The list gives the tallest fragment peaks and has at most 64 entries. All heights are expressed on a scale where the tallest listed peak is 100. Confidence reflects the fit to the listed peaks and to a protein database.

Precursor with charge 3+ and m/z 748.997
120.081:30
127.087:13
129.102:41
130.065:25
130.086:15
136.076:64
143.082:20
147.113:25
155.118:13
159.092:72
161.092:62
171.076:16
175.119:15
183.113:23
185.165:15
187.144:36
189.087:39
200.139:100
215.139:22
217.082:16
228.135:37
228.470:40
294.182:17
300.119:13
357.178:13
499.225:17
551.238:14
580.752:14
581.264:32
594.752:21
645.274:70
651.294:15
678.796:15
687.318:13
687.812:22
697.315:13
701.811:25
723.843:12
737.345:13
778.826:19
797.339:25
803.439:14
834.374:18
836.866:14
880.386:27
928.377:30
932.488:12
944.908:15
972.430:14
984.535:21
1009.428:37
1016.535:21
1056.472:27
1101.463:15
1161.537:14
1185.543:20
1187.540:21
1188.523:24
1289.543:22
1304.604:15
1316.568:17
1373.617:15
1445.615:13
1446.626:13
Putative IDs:
- NLEESVQEMEKMTDEYNR, probability 99%
PTMs: none | Elemental formula: C91H145N25O37S2 | Backbone bonds with an ion: 12 of 17 | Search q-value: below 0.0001 | Protein's organism: Homo sapiens
Ions assigned: {"y1 +R": 175.119, "y4 +EYN": 581.264, "y6 +TD": 797.339, "y7 +M": 928.377, "y8 +K": 1056.472, "y9 +E": 1185.543, "y10 +M": 1316.568, "y11 +E": 1445.615, "y13++ +VQ": 836.866, "y14++ +S": 880.386, "y15++ +E": 944.908, "y16++ +E": 1009.428, "b2 +NL": 228.135, "b3 +E": 357.178, "y12-NH3++": 778.826, "a2": 200.139, "immonium Y": 136.076, "y11 M+1": 1446.626}

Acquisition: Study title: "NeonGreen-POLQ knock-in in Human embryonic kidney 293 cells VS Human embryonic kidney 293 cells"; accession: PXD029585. Organism(s): Homo sapiens. Digestion was done with trypsin. Instrument and fragmentation method: Orbitrap Exploris 480, HCD.